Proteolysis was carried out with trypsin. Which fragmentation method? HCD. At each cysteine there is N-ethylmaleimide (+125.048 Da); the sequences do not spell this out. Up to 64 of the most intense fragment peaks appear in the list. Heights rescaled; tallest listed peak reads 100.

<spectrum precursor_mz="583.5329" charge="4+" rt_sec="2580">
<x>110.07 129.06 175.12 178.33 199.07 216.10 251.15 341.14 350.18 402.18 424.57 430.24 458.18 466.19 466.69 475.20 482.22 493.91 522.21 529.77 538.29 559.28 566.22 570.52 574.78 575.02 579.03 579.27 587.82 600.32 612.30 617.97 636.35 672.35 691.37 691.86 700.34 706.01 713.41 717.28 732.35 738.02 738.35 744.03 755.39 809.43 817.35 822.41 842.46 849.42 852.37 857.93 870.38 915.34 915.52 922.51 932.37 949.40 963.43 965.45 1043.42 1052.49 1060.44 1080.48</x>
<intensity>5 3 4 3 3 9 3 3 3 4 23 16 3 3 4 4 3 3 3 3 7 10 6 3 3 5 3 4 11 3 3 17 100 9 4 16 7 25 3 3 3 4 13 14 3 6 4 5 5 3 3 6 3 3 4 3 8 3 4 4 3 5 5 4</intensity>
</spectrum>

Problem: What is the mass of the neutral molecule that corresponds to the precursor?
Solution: In daltons, 2330.102, from (m/z − 1.00728) × 4.

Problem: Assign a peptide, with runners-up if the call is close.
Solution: TNTYHAEDQPVH(ox)LHIEPSAR 90%

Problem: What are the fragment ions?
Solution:
y1 175.12
y4 430.24
y5 559.28
y7 809.43
y8 922.51
y9++ 538.29
y10++ 587.82
y11++ 636.35
y11+++ 424.57
y14++ 822.41
y15++ 857.93
y16+++ 617.97
y18+++ 706.01
y19+++ 744.03
b2 216.10
b7 817.35
b8 932.37
b8++ 466.69
b9 1060.44
y9-NH3++ 529.77
y12-H2O++ 691.37
y12-NH3++ 691.86
y15-NH3++ 849.42
b2-NH3 199.07
b8-NH3++ 458.18
b9-NH3 1043.42
b9-NH3++ 522.21
prec-H2O++++ 579.03
prec-NH3++++ 579.27
internal LH 251.15
internal DQP 341.14
internal PVH(ox) 350.18
internal TYH 402.18
internal PVH(ox)LH 600.32
internal PVH(ox)LHI 713.41
H immonium 110.07

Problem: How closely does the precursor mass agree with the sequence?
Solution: Referenced to the computed m/z of 583.5333, the error is -0.6 ppm.

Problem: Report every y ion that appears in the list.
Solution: y1, y4, y5, y7, y8, y9, y10, y11, y14, y15, y16, y18 and y19.